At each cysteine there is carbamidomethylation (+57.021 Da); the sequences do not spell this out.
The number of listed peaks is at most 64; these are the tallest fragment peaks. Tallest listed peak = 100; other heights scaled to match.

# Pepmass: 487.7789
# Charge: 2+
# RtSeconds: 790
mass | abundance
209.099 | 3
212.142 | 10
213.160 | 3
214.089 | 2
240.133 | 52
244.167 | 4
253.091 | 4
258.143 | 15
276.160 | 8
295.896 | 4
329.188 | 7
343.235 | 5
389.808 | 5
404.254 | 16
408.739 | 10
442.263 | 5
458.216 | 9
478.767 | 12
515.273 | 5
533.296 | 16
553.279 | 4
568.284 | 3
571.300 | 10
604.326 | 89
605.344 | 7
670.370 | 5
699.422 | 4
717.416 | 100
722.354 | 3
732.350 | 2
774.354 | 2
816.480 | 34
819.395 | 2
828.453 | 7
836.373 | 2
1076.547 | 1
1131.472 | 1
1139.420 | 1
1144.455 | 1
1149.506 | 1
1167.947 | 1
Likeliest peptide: GTVIAEKEK (confidence 99%)
PTMs: none; Error: -1.2 ppm; Intensity explained: 80%; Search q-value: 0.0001
Explained peaks: int VI (213.16), b3-H2O (240.13), b3 (258.14), y2 (276.16), y3 (404.25), y7++ (408.74), b5 (442.26), p-H2O++ (478.77), y4-H2O (515.27), y4 (533.30), b6 (571.30), y5 (604.33), y6 (717.42), y7 (816.48), b8 (828.45)

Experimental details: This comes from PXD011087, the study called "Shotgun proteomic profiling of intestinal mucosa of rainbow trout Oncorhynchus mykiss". Sample from Oncorhynchus mykiss. The sample: material: posterior intestinal mucosa; treatment: Yersinia ruckeri biotype 1 (CSF007-82) bath exposure; time: 3 days post exposure; extract: FASP tryptic digest. Proteolytic enzyme: trypsin. Mass spectrometer used: TripleTOF 5600.